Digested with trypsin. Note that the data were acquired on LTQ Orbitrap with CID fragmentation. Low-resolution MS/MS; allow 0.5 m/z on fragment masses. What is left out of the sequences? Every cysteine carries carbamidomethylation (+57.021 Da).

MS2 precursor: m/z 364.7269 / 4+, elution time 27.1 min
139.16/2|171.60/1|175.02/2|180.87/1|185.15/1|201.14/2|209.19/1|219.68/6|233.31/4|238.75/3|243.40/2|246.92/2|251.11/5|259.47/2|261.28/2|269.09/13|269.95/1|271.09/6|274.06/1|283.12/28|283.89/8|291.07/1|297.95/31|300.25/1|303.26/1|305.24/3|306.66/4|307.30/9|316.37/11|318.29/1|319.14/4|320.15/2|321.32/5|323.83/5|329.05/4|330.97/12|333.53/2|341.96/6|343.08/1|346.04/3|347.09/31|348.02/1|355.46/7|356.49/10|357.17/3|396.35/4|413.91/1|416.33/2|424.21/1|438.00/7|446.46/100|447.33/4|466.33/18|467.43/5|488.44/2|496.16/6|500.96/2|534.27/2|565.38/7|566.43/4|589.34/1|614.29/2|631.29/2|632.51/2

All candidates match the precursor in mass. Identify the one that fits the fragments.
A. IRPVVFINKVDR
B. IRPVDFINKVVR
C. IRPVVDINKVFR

Which one? A, IRPVVFINKVDR. Ion matches (b and y): 16 for A, 13 for B and 13 for C.

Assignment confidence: firm, 99%
Assignments:
b5²⁺: 283.12
y7³⁺: 297.95
y5²⁺: 316.37
y8³⁺: 330.97
b6²⁺ or b9³⁺: 356.49
y7²⁺: 446.46
b4: 466.33
b4+i: 467.43
b5: 565.38
y5-NH3: 614.29
y5: 631.29